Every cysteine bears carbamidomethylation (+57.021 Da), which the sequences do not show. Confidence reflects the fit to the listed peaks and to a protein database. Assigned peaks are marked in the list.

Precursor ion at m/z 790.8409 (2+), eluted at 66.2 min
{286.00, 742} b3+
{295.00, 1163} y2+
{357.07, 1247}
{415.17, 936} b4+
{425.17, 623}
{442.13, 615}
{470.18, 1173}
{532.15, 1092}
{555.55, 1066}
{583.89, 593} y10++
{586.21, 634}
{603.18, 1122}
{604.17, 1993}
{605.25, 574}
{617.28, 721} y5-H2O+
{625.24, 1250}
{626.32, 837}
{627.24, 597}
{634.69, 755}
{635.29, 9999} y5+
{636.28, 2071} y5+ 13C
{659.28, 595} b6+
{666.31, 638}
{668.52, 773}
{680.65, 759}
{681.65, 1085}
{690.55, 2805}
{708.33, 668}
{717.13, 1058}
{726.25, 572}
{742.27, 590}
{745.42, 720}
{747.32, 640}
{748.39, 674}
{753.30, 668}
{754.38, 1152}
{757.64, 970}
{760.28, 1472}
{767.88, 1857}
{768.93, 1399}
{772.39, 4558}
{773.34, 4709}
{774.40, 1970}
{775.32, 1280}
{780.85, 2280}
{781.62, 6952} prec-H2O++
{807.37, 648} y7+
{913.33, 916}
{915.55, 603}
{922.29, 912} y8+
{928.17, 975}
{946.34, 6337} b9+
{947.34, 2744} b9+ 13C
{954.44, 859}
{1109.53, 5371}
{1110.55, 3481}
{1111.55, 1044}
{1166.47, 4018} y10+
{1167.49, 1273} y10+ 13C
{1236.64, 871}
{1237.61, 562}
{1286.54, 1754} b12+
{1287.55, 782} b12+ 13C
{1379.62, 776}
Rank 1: VADEPFDGDPN[Deamidated]KFE
Confidence in the match: highly likely
PTMs: deamidation on N11; Calculated monoisotopic mass: 1579.6678 Da; Precursor mass error: -0.4 ppm; Organism: Thermaerobacillus caldiproteolyticus; Measured neutral mass: 1579.667 Da; Order not fixed by the main ion series: V1-D3, P5-F6, G8-D9, P10-K12, F13-E14

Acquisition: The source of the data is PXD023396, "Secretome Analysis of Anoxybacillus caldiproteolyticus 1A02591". The material is from Thermaerobacillus caldiproteolyticus. Sample conditions: strain: 1A02591; material: culture supernatant (secretome); medium: casein medium (0.3% casein, 0.2% yeast extract, artificial seawater, pH 7.5); time: 12 h growth at 55°C; extract: TCA/acetone precipitated proteins, trypsin digest; genome: JAEILW000000000. Proteolytic enzyme: trypsin. Acquisition details: instrument LTQ Orbitrap Elite, fragmentation CID. Fragment tolerance: 0.5 m/z.